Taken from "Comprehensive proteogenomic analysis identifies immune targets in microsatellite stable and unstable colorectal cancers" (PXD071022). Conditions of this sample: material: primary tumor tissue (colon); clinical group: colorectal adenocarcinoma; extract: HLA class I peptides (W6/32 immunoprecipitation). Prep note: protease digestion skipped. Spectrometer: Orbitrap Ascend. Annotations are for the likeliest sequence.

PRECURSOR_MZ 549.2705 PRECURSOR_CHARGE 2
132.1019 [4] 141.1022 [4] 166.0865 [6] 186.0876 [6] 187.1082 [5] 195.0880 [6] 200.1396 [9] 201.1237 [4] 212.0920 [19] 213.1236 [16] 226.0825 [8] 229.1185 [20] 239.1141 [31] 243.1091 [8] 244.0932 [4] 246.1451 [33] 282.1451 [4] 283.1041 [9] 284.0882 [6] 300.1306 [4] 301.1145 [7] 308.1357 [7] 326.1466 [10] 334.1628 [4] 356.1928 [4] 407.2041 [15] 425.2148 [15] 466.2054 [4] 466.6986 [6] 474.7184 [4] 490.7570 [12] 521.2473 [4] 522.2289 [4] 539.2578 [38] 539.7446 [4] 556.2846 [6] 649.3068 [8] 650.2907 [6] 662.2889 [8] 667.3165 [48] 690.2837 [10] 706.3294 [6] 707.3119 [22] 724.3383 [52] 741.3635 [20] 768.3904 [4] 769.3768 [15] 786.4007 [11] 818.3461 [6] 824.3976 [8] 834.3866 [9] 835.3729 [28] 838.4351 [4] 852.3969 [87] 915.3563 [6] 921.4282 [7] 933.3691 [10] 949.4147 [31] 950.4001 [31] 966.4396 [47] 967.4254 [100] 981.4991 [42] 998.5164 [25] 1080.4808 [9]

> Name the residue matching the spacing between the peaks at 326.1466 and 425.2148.
That is a gap of 99.0682, so it matches valine (V) (residue mass 99.0684).

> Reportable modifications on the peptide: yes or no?
No, nothing to report.

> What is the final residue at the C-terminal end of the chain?
L/I (leucine or isoleucine).

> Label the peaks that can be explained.
m/z 132.1019: y1+ +I
m/z 246.1451: y2+ +N
m/z 239.1141: b2+ +TH
m/z 326.1466: b3+ +S
m/z 425.2148: b4+ +V
m/z 539.2578: b5+ +N
m/z 667.3165: b6+ +Q
m/z 334.1628: b6++
m/z 724.3383: b7+ +G
m/z 852.3969: b8+ +Q
m/z 966.4396: b9+ +N
m/z 229.1185: y2-NH3+
m/z 356.1928: y3-H2O+
m/z 308.1357: b3-H2O+
m/z 407.2041: b4-H2O+
m/z 521.2473: b5-H2O+
m/z 522.2289: b5-NH3+
m/z 649.3068: b6-H2O+
m/z 650.2907: b6-NH3+
m/z 706.3294: b7-H2O+
m/z 707.3119: b7-NH3+
m/z 834.3866: b8-H2O+
m/z 835.3729: b8-NH3+
m/z 949.4147: b9-NH3+
m/z 474.7184: b9-H2O++
m/z 824.3976: a8+
m/z 186.0876: QG internal
m/z 187.1082: SV internal
m/z 243.1091: NQ internal
m/z 300.1306: NQG internal

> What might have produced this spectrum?
THSVNQGQNI
Confidence: confident, 99%

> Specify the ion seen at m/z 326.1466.
The ion observed at m/z 326.1466 is b3+. It represents the first 3 residues (THS), charge 1+.

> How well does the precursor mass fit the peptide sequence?
The expected m/z is 549.2703, making the error +0.3 ppm.